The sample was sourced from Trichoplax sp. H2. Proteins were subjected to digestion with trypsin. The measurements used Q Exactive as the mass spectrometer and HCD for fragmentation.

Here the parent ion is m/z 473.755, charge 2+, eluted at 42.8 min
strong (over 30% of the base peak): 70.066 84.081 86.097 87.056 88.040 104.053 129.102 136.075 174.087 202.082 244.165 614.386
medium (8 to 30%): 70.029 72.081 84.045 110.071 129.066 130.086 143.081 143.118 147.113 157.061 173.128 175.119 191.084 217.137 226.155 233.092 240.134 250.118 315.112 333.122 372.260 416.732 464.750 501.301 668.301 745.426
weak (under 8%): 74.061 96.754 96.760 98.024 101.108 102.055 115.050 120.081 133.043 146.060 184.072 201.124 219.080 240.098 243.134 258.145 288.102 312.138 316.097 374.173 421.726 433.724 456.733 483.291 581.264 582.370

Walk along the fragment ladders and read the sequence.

Precursor (2+) at m/z 473.755: neutral mass 945.495 Da.

y ions, from the C-terminus, starting at water plus a proton (19.018):
y1 147.113: +128.095 = K
y2 244.165: +97.052 = P
y3 372.260: +128.095 = K
y4 501.301: +129.041 = E
y5 614.386: +113.085 = L/I
y6 745.426: +131.040 = M
Difference between MH+ and the last y ion: 201.08 = tentatively N + S, order unknown

b ions in order from the N-terminus, measured from a proton (1.007):
b2 202.082: +201.075 = tentatively N + S, order unknown
b3 333.122: +131.040 = M

From these steps alone: (201.075 Da)MLEKPK. L = Leu or Ile.

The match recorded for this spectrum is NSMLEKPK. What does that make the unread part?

- NS: calculated 201.075, observed 201.075
The whole peptide comes to 945.495 Da, against 945.495 measured.

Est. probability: 99%
Labelled peaks: Imm-P at 70.066 | Imm-E-H2O at 84.045 | Imm-K-NH3 at 84.081 | Imm-L/I at 86.097 | a1+ at 87.056 | Imm-K at 101.108 | Imm-E at 102.055 | Imm-M at 104.053 | y1-H2O+ at 129.102 | y1-NH3+ at 130.086 | y1+ at 147.113 | a2+ at 174.087 | b2-H2O+ at 184.072 | int SM-CO at 191.084 | b2+ at 202.082 | int SM at 219.080 | y2-H2O+ at 226.155 | int EK-H2O at 240.134 | int LE at 243.134 | y2+ at 244.165 | int EK at 258.145 | b3-H2O+ at 315.112 | b3-NH3+ at 316.097 | b3+ at 333.122 | y3+ at 372.260 | int MLE at 374.173 | y7++ at 416.732 | parent-H2O++ at 464.750 | y4-H2O+ at 483.291 | y4+ at 501.301 | y5+ at 614.386 | y6+ at 745.426